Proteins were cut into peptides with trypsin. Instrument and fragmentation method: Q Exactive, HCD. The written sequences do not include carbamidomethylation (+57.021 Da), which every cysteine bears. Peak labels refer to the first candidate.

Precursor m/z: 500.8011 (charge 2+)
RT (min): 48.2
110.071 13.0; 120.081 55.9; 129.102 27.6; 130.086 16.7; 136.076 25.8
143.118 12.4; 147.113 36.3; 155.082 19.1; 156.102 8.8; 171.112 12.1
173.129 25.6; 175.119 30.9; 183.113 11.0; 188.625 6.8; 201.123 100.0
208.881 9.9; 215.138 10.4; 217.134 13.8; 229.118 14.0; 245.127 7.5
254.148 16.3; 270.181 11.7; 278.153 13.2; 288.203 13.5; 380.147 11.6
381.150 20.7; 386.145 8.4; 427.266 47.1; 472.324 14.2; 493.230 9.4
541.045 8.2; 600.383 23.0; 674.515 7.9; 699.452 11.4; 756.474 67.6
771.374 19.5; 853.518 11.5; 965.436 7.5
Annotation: imm F 120.081, y1 175.119, a2 217.134, b2 245.127, internal-PGV 254.148, y2 288.203, y8 2+ 427.266, y4 472.324, y5 600.383, y6 699.452, y7 756.474, y8 853.518
Call: FPGVQALLR
Posterior probability: 99%
Not ruled out: -
Modifications: none
Chemical formula: C47H77N13O11
Explained intensity: 40%
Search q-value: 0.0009
Neutral mass: 999.588 Da
Residues the ladder does not order: A6-L7